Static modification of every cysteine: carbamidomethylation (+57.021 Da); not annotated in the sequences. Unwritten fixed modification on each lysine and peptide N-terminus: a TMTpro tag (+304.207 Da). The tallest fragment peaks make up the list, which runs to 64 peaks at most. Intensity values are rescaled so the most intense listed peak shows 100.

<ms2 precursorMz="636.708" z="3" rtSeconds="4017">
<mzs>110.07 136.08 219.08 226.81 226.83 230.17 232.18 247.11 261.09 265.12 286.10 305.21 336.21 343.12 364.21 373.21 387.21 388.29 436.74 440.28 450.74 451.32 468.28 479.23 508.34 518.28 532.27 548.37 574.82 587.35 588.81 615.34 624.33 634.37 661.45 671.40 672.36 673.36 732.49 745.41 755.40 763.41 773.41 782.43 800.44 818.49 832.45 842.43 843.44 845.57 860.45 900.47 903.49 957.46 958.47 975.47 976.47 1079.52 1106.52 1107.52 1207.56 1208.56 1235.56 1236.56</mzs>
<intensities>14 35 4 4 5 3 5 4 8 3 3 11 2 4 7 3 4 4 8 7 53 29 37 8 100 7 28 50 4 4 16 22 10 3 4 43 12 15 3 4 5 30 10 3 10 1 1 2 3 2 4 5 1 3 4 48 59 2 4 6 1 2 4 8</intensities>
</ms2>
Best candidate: EISEHYLAIPK - 0.99
Molecular formula: C76[13C]14H144N16[15N]4O24 | Calculated monoisotopic mass: 1907.1013 Da | Matched intensity: 37% | Cleavages seen: 8 of 10 | Species: Bdellovibrio bacteriovorus | Observed mass: 1907.102 Da
Assigned peaks:
imm. H: 110.07
imm. Y: 136.08
whole tag: 305.21
b5^2: 450.74
y1: 451.32
b6^2: 532.27
y2: 548.37
b7^2: 588.81
b8^2: 624.33
b3: 634.37
y3: 661.45
y4: 732.49
b4-H2O: 745.41
b4: 763.41
y5: 845.57
b5: 900.47
Apparently also in the isolation window: YFGTSDMEYGK, charge 3, m/z 635.99; its peaks: y2 508.34, b2 615.34, y3 671.40, b4 773.41, y4 800.44, b5 860.45, b6 975.47, b7 1106.52, b8 1235.56

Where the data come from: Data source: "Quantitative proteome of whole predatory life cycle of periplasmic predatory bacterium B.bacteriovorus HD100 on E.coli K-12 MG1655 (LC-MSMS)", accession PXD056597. The sample originates from Bdellovibrio bacteriovorus HD100. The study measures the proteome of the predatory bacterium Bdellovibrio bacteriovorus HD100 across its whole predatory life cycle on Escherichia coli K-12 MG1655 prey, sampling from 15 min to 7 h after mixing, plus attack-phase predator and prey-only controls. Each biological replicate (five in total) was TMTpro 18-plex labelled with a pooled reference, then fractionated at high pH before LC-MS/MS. Recorded for this sample: strain: HD100 and K-12 MG1655; material: cell pellet; genotype: wild type; medium: Ca/HEPES buffer. The peptides result from digestion with trypsin. The spectra were recorded on Orbitrap Fusion Lumos.